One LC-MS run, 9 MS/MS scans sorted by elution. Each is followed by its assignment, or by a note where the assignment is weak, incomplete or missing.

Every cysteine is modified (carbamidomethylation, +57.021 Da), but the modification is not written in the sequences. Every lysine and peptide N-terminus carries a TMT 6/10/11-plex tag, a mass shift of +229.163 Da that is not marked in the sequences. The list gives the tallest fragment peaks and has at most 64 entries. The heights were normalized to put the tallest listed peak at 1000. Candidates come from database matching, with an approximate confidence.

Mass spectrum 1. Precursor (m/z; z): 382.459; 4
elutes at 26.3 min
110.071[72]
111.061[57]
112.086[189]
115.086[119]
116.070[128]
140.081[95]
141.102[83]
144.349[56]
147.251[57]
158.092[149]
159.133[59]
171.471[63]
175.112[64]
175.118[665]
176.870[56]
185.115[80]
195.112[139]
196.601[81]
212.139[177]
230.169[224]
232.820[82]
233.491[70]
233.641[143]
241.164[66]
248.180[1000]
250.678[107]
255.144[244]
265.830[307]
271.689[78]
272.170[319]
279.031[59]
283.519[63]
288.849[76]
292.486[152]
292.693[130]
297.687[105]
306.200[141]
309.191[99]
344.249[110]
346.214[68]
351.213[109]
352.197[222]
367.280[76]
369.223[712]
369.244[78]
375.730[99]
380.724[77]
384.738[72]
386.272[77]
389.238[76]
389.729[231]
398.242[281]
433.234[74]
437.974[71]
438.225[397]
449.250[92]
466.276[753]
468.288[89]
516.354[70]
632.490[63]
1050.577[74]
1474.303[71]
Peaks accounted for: 466.276: y4; 369.223: y3; 175.118: y1; 438.225: b5-H2O²⁺; 272.170: y2; 398.242: b5-H3PO4²⁺; 255.144: y2-NH3; 230.169: tag ion; 352.197: y3-NH3; 112.086: imm. R-NH3; 158.092: y1-NH3; 233.641: y4²⁺; 306.200: b3-H3PO4²⁺; 195.112: int(PP); 351.213: y3-H2O; 449.250: y4-NH3; 185.115: y3²⁺; 271.689: b2²⁺; 386.272: b1
Proposed sequence: RRS(+79.97)PSPAPPPR [confident, 98%]
Modified residues: phosphorylation on S3; Formula: C60[13C]4H109N21[15N]O19P; Calculated mass: 1525.8082 Da; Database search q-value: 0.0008; Taxon: Homo sapiens; Residues whose order the peaks leave open: S3-A7

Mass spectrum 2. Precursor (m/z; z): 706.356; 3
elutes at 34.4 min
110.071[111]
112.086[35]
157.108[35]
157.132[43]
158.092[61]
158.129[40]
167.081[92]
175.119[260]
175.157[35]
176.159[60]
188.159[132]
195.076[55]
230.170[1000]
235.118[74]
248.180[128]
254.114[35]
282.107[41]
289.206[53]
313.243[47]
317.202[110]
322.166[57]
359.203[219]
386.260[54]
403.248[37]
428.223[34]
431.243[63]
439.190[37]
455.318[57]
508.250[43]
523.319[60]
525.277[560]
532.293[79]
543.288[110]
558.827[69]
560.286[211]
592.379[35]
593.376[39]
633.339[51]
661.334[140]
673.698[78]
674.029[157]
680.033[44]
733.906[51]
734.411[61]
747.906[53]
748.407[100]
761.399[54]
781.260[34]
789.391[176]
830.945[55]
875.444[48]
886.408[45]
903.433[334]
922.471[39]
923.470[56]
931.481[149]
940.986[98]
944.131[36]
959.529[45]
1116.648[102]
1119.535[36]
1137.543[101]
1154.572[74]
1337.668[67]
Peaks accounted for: 230.170: tag ion; 525.277: y5-H3PO4; 903.433: b6; 175.119: y1; 359.203: y3; 560.286: b3; 789.391: b5; 674.029: prec-H3PO4³⁺ isotope; 661.334: b4; 110.071: imm. H; 317.202: b1; 1116.648: y8-H3PO4; 1137.543: b8; 532.293: a3; 673.698: prec-H3PO4³⁺; 235.118: int(PH); 558.827: y8-H3PO4²⁺; 431.243: b2; 158.092: y1-NH3; 455.318: int(KP); 830.945: b11-H3PO4²⁺; 761.399: a5; 289.206: a1; 747.906: b9²⁺; 633.339: a4; 875.444: a6; 886.408: b6-NH3; 403.248: a2; 1119.535: b8-H2O; 157.108: y1-H2O; 112.086: imm. R-NH3; 592.379: int(PHK); 428.223: y4-H3PO4
Proposed sequence: SNETQNPHKPS(+79.97)PSR [confident, 99%]
Modified residues: phosphorylation on S11; Formula: C80[13C]8H144N25[15N]2O31P; Calculated mass: 2116.0468 Da; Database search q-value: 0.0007; Taxon: Homo sapiens; Residues whose order the peaks leave open: P7-H8, P10-S11, P12-S13

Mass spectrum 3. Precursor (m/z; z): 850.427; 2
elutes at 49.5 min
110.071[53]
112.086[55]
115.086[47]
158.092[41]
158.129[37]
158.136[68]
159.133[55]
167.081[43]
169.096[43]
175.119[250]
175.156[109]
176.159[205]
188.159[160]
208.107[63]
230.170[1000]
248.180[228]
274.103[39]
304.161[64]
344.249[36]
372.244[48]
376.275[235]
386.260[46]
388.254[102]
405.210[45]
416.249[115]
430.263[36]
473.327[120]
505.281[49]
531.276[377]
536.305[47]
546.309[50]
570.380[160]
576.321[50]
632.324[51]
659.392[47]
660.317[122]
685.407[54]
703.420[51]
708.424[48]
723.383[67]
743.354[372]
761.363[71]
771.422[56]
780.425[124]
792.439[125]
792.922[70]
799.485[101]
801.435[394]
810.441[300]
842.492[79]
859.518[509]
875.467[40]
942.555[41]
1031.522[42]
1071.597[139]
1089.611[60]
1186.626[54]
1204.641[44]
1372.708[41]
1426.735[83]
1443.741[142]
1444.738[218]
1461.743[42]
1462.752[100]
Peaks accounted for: 230.170: tag ion; 859.518: y5; 801.435: prec-H3PO4²⁺; 531.276: b2; 743.354: b4-H3PO4; 175.119: y1; 1071.597: y7-H3PO4; 660.317: b3; 416.249: b1; 388.254: a1; 842.492: y5-NH3; 304.161: y2; 112.086: imm. R-NH3; 685.407: int(PKTE); 1186.626: y8-H3PO4; 632.324: a3; 536.305: y7-H3PO4²⁺; 405.210: y3; 158.092: y1-NH3; 942.555: y6-H3PO4; 430.263: y5²⁺
Proposed sequence: WDET(+79.97)PKTER [confident, 99%]
Modified residues: phosphorylation on T4; Formula: C66[13C]8H117N16[15N]2O25P; Calculated mass: 1698.8384 Da; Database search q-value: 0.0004; Taxon: Homo sapiens; Residues whose order the peaks leave open: P5-K6

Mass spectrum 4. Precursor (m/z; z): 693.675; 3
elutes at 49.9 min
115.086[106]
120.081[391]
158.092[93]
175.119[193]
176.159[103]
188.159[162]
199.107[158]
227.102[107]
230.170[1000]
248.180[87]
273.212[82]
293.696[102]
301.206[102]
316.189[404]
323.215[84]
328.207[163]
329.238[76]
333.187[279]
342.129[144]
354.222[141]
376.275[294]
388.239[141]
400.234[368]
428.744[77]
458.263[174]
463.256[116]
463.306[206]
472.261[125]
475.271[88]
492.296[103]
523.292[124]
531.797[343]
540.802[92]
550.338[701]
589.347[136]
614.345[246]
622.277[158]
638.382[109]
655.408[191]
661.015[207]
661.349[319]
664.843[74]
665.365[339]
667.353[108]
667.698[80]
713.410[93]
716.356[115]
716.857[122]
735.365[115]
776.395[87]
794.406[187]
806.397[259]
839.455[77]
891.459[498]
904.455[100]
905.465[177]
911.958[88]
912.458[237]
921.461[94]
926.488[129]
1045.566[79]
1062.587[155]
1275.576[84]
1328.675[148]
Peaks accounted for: 230.170: tag ion; 550.338: y3; 891.459: y6; 316.189: b4²⁺; 120.081: imm. F; 400.234: b6-H3PO4²⁺; 665.365: y4; 661.349: prec-H3PO4³⁺ isotope; 376.275: y1; 333.187: y4²⁺; 614.345: b4-NH3; 661.015: prec-H3PO4³⁺; 463.306: y2; 794.406: y5; 199.107: int(PE-CO); 342.129: int(PED); 388.239: b2; 472.261: b8-H3PO4²⁺; 716.857: b12-H3PO4²⁺ isotope; 716.356: b12-H3PO4²⁺; 227.102: int(PE); 301.206: b1; 713.410: b5-NH3; 475.271: b3; 776.395: y5-H2O; 273.212: a1; 428.744: b7-H3PO4²⁺
Proposed sequence: ASSRVS(+79.97)GSFPEDSSK [confident, 98%]
Modified residues: phosphorylation on S6; Formula: C79[13C]8H142N21[15N]2O33P; Calculated mass: 2078.0087 Da; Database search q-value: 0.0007; Taxon: Homo sapiens; Residues whose order the peaks leave open: V5-F9

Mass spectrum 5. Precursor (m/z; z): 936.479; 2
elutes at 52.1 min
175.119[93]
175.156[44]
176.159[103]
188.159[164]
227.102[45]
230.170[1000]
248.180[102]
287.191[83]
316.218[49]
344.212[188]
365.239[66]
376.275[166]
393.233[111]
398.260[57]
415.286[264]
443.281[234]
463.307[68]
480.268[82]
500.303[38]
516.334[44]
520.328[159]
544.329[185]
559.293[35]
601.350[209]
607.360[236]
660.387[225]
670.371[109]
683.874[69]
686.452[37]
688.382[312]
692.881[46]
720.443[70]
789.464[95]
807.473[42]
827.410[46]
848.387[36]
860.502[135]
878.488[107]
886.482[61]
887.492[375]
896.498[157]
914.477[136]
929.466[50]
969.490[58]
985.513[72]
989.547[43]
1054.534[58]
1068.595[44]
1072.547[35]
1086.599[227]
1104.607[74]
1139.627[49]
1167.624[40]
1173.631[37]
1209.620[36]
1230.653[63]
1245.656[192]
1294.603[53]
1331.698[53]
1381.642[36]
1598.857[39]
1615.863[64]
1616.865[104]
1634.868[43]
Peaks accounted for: 230.170: tag ion; 887.492: prec-H3PO4²⁺; 688.382: b6; 415.286: a3; 607.360: y4; 443.281: b3; 1086.599: y9-H3PO4; 660.387: a6; 601.350: b5; 344.212: b2; 544.329: b4; 376.275: y1; 520.328: y3; 914.477: b8; 860.502: y7-H3PO4; 670.371: b6-H2O; 789.464: y6-H3PO4; 287.191: b1; 985.513: b9; 720.443: y5; 463.307: y2; 1230.653: y11-H3PO4; 886.482: a8; 1054.534: b10-H3PO4; 1331.698: y12-H3PO4; 316.218: a2; 227.102: int(PE); 516.334: a4; 989.547: y8-H3PO4; 1167.624: b11-H3PO4; 1173.631: y10-H3PO4
Proposed sequence: GGVTGSPEAS(+79.97)ISGSK [confident, 99%]
Modified residues: phosphorylation on S10; Formula: C70[13C]8H133N18[15N]2O30P; Calculated mass: 1870.9443 Da; Taxon: Homo sapiens; Residues whose order the peaks leave open: P7-E8

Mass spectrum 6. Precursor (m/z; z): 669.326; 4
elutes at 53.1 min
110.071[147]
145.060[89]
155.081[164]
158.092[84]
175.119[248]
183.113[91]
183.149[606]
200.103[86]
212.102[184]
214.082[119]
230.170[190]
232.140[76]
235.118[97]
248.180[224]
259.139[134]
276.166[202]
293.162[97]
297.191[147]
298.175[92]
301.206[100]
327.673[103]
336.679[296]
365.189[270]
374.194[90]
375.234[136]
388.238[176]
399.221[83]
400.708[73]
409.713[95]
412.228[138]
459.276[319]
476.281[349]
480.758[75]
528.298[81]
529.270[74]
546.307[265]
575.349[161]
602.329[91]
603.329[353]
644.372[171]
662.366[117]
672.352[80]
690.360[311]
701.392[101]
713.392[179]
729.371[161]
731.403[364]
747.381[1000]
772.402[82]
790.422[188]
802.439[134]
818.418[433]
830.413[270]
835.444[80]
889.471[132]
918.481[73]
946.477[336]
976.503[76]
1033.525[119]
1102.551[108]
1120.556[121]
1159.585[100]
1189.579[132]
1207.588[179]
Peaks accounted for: 747.381: b7; 818.418: b8; 731.403: y7-H3PO4; 603.329: b5; 476.281: y4; 946.477: b9; 459.276: b3; 690.360: b6; 546.307: b4; 175.119: y1; 276.166: y2; 230.170: tag ion; 790.422: a8; 212.102: int(GGP); 1207.588: y13-H3PO4; 388.238: b2; 644.372: y6-H3PO4; 155.081: int(GP); 575.349: y5; 729.371: b7-H2O; 375.234: y3; 802.439: y8-H3PO4; 259.139: y2-NH3; 889.471: y9-H3PO4; 1120.556: y12-H3PO4; 1033.525: y11-H3PO4; 662.366: a6; 1159.585: b12; 301.206: b1; 298.175: int(PIS); 145.060: int(SG); 200.103: int(AQ); 158.092: y1-NH3; 528.298: b4-H2O; 672.352: b6-H2O; 976.503: y10-H3PO4; 918.481: a9
Proposed sequence: ASASGSGAQVGGPISSGSSASS(+79.97)VTVTR [fairly confident, 95%]
Modified residues: phosphorylation on S22; Formula: C102[13C]4H182N32[15N]O45P; Calculated mass: 2673.2810 Da; Taxon: Homo sapiens; Residues whose order the peaks leave open: V10-G12, P13-S22

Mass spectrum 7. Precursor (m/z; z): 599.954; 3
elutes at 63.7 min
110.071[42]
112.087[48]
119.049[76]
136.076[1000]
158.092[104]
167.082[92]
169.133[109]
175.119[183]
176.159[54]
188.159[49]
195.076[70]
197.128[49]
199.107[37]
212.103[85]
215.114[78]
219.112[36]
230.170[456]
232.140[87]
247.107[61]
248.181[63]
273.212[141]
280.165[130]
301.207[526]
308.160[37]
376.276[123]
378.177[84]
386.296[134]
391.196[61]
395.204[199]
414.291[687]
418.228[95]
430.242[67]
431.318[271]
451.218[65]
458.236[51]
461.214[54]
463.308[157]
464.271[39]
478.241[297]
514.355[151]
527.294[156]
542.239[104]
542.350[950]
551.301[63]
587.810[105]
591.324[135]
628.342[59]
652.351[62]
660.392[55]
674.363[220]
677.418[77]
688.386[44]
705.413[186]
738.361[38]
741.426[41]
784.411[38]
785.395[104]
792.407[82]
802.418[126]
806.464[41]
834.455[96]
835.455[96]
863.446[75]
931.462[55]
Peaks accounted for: 136.076: imm. Y; 542.350: b3; 414.291: b2; 301.207: b1; 230.170: tag ion; 478.241: y4-CH4SO; 395.204: y3; 705.413: b4; 175.119: y1; 514.355: a3; 273.212: a1; 591.324: y5-CH4SO; 386.296: a2; 158.092: y1-NH3; 542.239: y4; 835.455: b5 isotope; 834.455: b5; 232.140: y2; 378.177: y3-NH3; 215.114: y2-NH3; 677.418: a4; 112.087: imm. R-NH3; 688.386: b4-NH3; 806.464: a5; 738.361: y6-H3PO4
Proposed sequence: ALQYEQT(+79.97)LM(+15.99)YGR [confident, 99%]
Modified residues: phosphorylation on T7 and oxidation on M9; Formula: C73[13C]4H122N18[15N]O26PS; Calculated mass: 1796.8371 Da; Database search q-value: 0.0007; Taxon: Homo sapiens; Residues whose order the peaks leave open: Q6-L8

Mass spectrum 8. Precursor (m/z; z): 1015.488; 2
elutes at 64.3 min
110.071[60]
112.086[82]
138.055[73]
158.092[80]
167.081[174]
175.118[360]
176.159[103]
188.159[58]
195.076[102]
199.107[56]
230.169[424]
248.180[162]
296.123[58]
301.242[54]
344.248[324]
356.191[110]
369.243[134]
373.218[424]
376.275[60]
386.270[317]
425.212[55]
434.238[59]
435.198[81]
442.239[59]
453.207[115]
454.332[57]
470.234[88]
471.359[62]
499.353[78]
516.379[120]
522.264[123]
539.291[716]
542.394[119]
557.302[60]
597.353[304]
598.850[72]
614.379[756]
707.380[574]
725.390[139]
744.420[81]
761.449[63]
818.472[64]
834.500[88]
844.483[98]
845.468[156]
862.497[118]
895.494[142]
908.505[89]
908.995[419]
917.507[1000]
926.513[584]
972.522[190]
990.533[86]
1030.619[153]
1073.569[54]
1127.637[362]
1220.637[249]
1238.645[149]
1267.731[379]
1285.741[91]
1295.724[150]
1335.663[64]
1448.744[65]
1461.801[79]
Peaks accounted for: 614.379: b3; 539.291: y5-H3PO4; 707.380: y7-H3PO4; 230.169: tag ion; 373.218: y3; 1127.637: b8-H3PO4; 175.118: y1; 386.270: b1; 597.353: b3-NH3; 845.468: b5-NH3; 1295.724: b10-H3PO4; 862.497: b5; 356.191: y3-NH3; 844.483: b5-H2O; 834.500: a5; 112.086: imm. R-NH3; 744.420: b4-NH3; 158.092: y1-NH3; 499.353: b2; 761.449: b4; 471.359: a2; 442.239: y4-H3PO4; 199.107: int(TP)
Proposed sequence: RIDFTPVS(+79.97)PAPS(+79.97)PTR [confident, 98%]
Modified residues: phosphorylation on S8 and phosphorylation on S12; Formula: C81[13C]4H139N22[15N]O30P2; Calculated mass: 2028.9638 Da; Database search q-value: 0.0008; Taxon: Homo sapiens; Residues whose order the peaks leave open: P6-S12, P13-T14

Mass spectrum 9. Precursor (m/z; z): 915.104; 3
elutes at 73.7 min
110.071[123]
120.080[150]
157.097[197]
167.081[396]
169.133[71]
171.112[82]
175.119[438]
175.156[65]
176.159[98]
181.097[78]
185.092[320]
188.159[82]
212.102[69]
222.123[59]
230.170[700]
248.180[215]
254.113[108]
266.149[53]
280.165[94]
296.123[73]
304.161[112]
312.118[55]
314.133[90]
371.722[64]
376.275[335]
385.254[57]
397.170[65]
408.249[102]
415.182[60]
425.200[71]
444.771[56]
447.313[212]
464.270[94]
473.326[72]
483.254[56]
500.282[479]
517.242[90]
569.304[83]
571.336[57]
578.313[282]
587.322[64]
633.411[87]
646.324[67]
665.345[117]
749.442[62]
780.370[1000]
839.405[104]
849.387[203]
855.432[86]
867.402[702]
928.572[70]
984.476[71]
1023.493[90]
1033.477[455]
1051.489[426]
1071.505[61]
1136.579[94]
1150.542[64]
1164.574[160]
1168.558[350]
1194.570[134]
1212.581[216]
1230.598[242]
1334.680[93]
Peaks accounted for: 780.370: b5; 867.402: b6; 230.170: tag ion; 500.282: y4; 1033.477: b8-H2O; 175.119: y1; 1051.489: b8; 167.081: int(SP-H2O); 185.092: int(SP); 578.313: b3; 1212.581: y11-H3PO4; 849.387: b6-H2O; 157.097: int(GV); 1164.574: b9; 120.080: imm. F; 665.345: b4; 304.161: y2; 839.405: a6; 464.270: b2; 1136.579: a9; 1334.680: b11; 314.133: int(PSE); 1023.493: a8; 569.304: y5-H3PO4; 171.112: int(IG); 296.123: int(PSE-H2O); 415.182: int(PSET); 483.254: y4-NH3
Proposed sequence: SFNSDSPSIIGVPSETQTS(+79.97)PVER [leaning, 70%]; SFNSDSPSIIGVPSET(+79.97)QTSPVER [doubtful, 20%]; SFNSDSPSIIGVPSETQT(+79.97)SPVER [doubtful, 10%]
Too few site-determining ions to place the modification firmly.
Taxon: Homo sapiens

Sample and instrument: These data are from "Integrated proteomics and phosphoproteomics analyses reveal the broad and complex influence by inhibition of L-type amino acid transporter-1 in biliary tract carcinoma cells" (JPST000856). Sampled organism(s): Homo sapiens. Conditions of this sample: strain: KKU-213; material: biliary tract cancer cells; extract: IMAC phosphopeptide enrichment. Protease for the digest: trypsin. Measured on Q Exactive.